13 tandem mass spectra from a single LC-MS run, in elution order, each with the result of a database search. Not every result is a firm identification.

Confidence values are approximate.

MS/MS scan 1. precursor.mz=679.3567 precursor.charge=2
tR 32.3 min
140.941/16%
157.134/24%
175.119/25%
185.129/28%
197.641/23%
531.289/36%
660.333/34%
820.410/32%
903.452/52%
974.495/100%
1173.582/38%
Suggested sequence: AIAQASK(+27.99)EAGVER (0.85); alternatively AIAQAS(+27.99)KEAGVER (0.05)
The fragments leave the site open.
Peaks accounted for under the best match: 974.495 -> y9; 903.452 -> y8; 1173.582 -> y11; 531.289 -> y5; 660.333 -> y6; 185.129 -> b2; 175.119 -> y1; 157.134 -> a2

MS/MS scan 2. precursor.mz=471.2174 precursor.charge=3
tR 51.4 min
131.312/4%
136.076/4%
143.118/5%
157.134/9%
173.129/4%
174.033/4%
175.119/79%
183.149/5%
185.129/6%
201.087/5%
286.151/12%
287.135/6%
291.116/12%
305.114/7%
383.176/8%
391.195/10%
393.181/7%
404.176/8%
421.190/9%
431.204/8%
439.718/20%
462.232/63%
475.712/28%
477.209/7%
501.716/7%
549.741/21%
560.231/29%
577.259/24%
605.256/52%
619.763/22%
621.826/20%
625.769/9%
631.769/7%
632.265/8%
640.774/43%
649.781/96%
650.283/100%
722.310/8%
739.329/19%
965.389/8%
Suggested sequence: IAEQELLDASER + a calcium ion in place of two protons (+37.947 Da) (site open) (0.90)
Peaks accounted for: 650.283 -> y11++ iso1; 649.781 -> y11++; 175.119 -> y1; 462.232 -> y4; 605.256 -> y10-H2O++; 640.774 -> y11-H2O++; 560.231 -> y5-NH3; 577.259 -> y5; 549.741 -> y9++; 286.151 -> y2-H2O; 391.195 -> y3; 157.134 -> a2; 722.310 -> b6; 185.129 -> b2; 287.135 -> y2-NH3; 201.087 -> int(AE)

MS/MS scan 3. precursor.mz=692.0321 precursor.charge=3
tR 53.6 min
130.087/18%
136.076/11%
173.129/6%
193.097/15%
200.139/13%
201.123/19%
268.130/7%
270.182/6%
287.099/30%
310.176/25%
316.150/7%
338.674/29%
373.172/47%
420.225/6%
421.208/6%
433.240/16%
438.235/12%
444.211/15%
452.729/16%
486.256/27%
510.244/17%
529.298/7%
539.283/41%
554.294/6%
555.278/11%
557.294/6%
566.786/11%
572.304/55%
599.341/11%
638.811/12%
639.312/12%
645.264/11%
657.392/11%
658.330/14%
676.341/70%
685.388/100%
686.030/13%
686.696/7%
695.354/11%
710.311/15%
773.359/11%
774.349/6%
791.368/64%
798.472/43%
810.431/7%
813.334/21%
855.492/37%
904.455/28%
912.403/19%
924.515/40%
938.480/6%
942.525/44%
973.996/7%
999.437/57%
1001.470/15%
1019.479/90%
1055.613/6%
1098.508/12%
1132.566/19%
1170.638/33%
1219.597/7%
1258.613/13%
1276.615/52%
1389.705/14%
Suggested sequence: KASEK(+27.99)LLGSIDIDHTQYK (0.55); alternatively (+27.99)-KASEKLLGSIDIDHTQYK (0.35)
The fragments leave the site open.
Peaks accounted for under the best match: 685.388 -> b6; 1019.479 -> y8; 676.341 -> y5; 791.368 -> y6; 572.304 -> b5; 1276.615 -> y11; 373.172 -> int(SEK(+27.99)); 942.525 -> b9; 798.472 -> b7; 539.283 -> y4; 924.515 -> b9-H2O; 855.492 -> b8; 1170.638 -> b11; 338.674 -> y5++; 904.455 -> y7; 486.256 -> int(SEK(+27.99)L); 310.176 -> y2; 201.123 -> int(SI); 1132.566 -> y9; 130.087 -> y1-NH3; 510.244 -> y8++; 452.729 -> y7++; 1001.470 -> y8-H2O; 444.211 -> int(ASEK(+27.99)); 1389.705 -> y12; 658.330 -> y5-H2O; 686.030 -> p-H2O+++; 1258.613 -> y11-H2O; 200.139 -> b2; 639.312 -> y11++ iso1; 638.811 -> y11++; 438.235 -> y3; 773.359 -> y6-H2O; 566.786 -> y9++; 695.354 -> y12++; 555.278 -> b5-NH3; 657.392 -> a6; 136.076 -> Imm-Y; 1219.597 -> y10; 316.150 -> int(SID); 173.129 -> int(SI-CO); 421.208 -> y3-NH3; 774.349 -> y6-NH3; 1055.613 -> b10; 420.225 -> y3-H2O; 270.182 -> int(K(+27.99)L); 554.294 -> b5-H2O

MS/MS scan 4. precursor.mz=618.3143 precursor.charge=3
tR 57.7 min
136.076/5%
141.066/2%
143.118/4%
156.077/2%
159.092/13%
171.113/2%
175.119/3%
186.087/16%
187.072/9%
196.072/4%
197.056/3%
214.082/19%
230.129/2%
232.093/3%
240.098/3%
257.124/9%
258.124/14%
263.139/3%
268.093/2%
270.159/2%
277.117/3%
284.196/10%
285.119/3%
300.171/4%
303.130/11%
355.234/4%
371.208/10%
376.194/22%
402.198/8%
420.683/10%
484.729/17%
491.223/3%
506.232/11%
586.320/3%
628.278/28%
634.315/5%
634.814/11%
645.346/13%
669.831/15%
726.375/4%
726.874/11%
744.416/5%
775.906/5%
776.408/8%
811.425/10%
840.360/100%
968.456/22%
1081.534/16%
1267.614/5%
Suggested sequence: (+57.02)-SSAVLAWLKPDHDGGSR (0.70)
Peaks accounted for: 840.360 -> y8; 628.278 -> y6; 376.194 -> y4; 968.456 -> y9; 214.082 -> b2-H2O; 484.729 -> y9++; 1081.534 -> y10; 669.831 -> y12++; 258.124 -> int(AW); 159.092 -> Imm-W; 303.130 -> b3; 284.196 -> int(AVL); 371.208 -> int(LAW); 420.683 -> y8++; 811.425 -> y15++; 776.408 -> y14++ iso1; 402.198 -> b4; 1267.614 -> y11; 634.315 -> y11++; 775.906 -> y14++; 726.375 -> y13++; 355.234 -> int(AVLA); 143.118 -> int(AV-CO); 300.171 -> int(WL); 175.119 -> y1; 586.320 -> b6; 232.093 -> b2; 285.119 -> b3-H2O; 491.223 -> y5; 230.129 -> int(AW-CO); 171.113 -> int(AV)

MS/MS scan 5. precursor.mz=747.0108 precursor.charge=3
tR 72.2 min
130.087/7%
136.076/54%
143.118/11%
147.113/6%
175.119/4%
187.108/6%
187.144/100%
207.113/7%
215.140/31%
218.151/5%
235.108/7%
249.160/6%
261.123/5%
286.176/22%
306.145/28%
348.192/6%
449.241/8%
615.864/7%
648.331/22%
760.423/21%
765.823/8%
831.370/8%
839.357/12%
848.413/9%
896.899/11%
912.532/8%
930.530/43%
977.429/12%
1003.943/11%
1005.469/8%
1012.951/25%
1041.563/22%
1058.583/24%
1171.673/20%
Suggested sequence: TLAYLFSGAQTAEAEASSGGAAK with a calcium ion in place of two protons (+37.947 Da); the site is not settled (0.40)
Peaks accounted for: 187.144 -> a2; 136.076 -> Imm-Y; 215.140 -> b2; 1012.951 -> y21++; 648.331 -> y8; 286.176 -> b3; 977.429 -> y20++; 839.357 -> y18++; 1003.943 -> y21-H2O++; 848.413 -> y10; 449.241 -> b4; 765.823 -> y17++; 130.087 -> y1-NH3; 235.108 -> int(AY); 207.113 -> int(AY-CO); 348.192 -> int(LAY); 147.113 -> y1; 218.151 -> y2

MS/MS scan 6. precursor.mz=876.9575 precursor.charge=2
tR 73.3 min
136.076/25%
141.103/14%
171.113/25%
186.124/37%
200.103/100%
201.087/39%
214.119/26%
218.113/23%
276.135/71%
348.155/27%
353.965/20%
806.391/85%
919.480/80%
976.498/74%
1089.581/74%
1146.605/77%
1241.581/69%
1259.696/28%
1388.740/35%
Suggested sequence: NVNAGGHK(+27.99)LGLGLEFQA (0.85)
Peaks accounted for: 200.103 -> y2-H2O; 806.391 -> b8; 919.480 -> b9; 1146.605 -> b12; 976.498 -> b10; 1089.581 -> b11; 276.135 -> int(FQ); 201.087 -> y2-NH3; 186.124 -> a2; 1388.740 -> b14; 1259.696 -> b13; 348.155 -> y3-NH3; 214.119 -> b2; 171.113 -> int(LG); 218.113 -> y2

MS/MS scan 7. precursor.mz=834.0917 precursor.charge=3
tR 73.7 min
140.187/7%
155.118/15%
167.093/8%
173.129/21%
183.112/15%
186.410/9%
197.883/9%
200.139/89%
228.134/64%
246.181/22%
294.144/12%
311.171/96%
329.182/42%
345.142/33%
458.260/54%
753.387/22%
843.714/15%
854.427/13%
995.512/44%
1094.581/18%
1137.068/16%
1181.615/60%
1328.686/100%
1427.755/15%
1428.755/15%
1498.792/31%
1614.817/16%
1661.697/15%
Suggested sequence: NLTVTETQDAVFSVELTH(+57.02)PDVK (0.70)
Peaks accounted for: 1328.686 -> y11; 311.171 -> b3-H2O; 200.139 -> a2; 228.134 -> b2; 1181.615 -> y10; 458.260 -> y4; 995.512 -> y8; 329.182 -> b3; 345.142 -> int(TQD); 1498.792 -> y13; 246.181 -> y2; 753.387 -> y6; 1094.581 -> y9; 1137.068 -> y20++; 1428.755 -> y12 iso1; 1427.755 -> y12

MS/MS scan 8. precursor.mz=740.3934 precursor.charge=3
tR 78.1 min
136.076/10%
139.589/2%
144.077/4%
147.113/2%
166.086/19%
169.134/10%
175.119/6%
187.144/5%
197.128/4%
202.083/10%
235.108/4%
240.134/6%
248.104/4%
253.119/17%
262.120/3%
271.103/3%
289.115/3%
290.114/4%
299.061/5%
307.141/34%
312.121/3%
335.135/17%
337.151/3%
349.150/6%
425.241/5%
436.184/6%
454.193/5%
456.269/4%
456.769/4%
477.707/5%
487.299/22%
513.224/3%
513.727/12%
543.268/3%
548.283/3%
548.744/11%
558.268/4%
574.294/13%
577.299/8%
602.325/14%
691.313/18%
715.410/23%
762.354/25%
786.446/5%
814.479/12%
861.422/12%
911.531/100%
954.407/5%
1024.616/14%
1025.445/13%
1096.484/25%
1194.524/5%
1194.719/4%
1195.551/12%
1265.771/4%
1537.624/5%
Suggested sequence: (+57.02)-NYPEGHQAAAVLPVLDLAQR (0.70)
Peaks accounted for: 911.531 -> y8; 307.141 -> a2; 1096.484 -> b10; 715.410 -> y6; 487.299 -> y4; 335.135 -> b2; 1024.616 -> y9; 602.325 -> y5; 1025.445 -> b9; 1195.551 -> b11; 814.479 -> y7; 548.744 -> b10++; 136.076 -> Imm-Y; 169.134 -> int(PV-CO); 175.119 -> y1; 425.241 -> int(PVLD); 954.407 -> b8; 477.707 -> b8++; 1194.719 -> y11; 144.077 -> a1; 197.128 -> int(PV); 456.269 -> y8++; 513.224 -> b9++

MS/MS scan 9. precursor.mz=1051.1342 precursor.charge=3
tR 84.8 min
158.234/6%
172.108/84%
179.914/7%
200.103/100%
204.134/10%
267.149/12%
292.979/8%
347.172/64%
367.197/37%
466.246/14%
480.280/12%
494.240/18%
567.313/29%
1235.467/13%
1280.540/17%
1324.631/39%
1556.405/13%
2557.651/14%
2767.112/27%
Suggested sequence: (+57.02)-AAFFVTLDEDSHC(+57.02)YNPDDETSLSLYGK (0.40)
Peaks accounted for: 200.103 -> b2; 172.108 -> a2; 347.172 -> b3; 1324.631 -> y12; 367.197 -> y3; 567.313 -> y5; 494.240 -> b4; 466.246 -> a4; 480.280 -> y4; 204.134 -> y2

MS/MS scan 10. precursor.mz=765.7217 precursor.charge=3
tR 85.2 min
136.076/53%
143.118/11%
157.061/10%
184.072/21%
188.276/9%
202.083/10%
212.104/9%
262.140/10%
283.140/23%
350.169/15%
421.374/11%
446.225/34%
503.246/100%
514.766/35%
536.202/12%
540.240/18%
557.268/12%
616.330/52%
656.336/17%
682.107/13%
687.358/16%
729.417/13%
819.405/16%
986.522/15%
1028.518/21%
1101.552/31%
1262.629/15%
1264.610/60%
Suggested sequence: (+57.02)-GSVAGGAVYLVYDQELLGPSDK (0.70)
Peaks accounted for: 503.246 -> y5; 1264.610 -> y11; 136.076 -> Imm-Y; 616.330 -> y6; 446.225 -> y4; 1101.552 -> y10; 283.140 -> b3-H2O; 184.072 -> b2-H2O; 656.336 -> b8; 819.405 -> b9; 986.522 -> y9; 729.417 -> y7; 557.268 -> b7; 536.202 -> int(YDQE); 202.083 -> b2; 262.140 -> y2

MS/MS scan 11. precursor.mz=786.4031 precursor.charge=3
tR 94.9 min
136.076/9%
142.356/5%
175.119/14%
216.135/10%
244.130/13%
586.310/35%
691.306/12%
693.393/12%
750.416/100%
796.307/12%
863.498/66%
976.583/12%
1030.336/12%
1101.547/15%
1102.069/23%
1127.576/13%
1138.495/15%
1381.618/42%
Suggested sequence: (+57.02)-VSWRPPADDGGADILGYILER (0.35)
Peaks accounted for: 750.416 -> y6; 863.498 -> y7; 1381.618 -> b13; 586.310 -> b4; 175.119 -> y1; 244.130 -> b2; 693.393 -> y5; 976.583 -> y8; 691.306 -> b13++; 216.135 -> a2; 136.076 -> Imm-Y

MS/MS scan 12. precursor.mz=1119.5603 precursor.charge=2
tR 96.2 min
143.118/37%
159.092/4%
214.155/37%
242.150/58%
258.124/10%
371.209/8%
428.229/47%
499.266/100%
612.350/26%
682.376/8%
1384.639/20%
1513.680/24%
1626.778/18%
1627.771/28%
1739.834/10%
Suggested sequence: (+57.02)-LAWALIEDNC(+57.02)EALSYTAIK (0.40)
Peaks accounted for: 499.266 -> b4; 242.150 -> b2; 428.229 -> b3; 143.118 -> a1; 214.155 -> a2; 1627.771 -> y14 iso1; 612.350 -> b5; 1513.680 -> y13; 1384.639 -> y12; 1626.778 -> y14; 258.124 -> int(AW); 1739.834 -> y15; 682.376 -> y6; 371.209 -> int(WAL); 159.092 -> Imm-W

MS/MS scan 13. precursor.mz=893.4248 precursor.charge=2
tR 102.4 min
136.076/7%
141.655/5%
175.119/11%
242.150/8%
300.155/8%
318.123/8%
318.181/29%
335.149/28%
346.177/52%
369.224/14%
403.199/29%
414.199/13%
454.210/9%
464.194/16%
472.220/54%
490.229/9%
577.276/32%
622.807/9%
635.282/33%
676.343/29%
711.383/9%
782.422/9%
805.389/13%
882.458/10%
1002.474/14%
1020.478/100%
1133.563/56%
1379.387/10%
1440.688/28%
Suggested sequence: (+27.99)-FGIGSYLQSEVIEC(+57.02)R (0.90)
Peaks accounted for: 1020.478 -> y8; 1133.563 -> y9; 472.220 -> b5-H2O; 346.177 -> b3; 635.282 -> b6-H2O; 577.276 -> y4; 403.199 -> b4; 318.181 -> a3; 676.343 -> y5; 335.149 -> y2; 1440.688 -> y12; 464.194 -> y3; 1002.474 -> y8-H2O; 805.389 -> y6; 175.119 -> y1; 490.229 -> b5; 242.150 -> int(LQ); 318.123 -> y2-NH3; 136.076 -> Imm-Y

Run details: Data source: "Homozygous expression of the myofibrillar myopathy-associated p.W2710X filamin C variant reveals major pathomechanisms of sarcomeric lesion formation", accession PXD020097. Organism: Mus musculus. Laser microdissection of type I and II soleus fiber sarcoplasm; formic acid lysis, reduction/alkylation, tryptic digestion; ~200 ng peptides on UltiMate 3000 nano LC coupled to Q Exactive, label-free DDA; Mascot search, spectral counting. The sample: material: soleus muscle fiber sarcoplasm, laser-microdissected; extract: tryptic digest. Protease for the digest: trypsin. Source instrument: Q Exactive.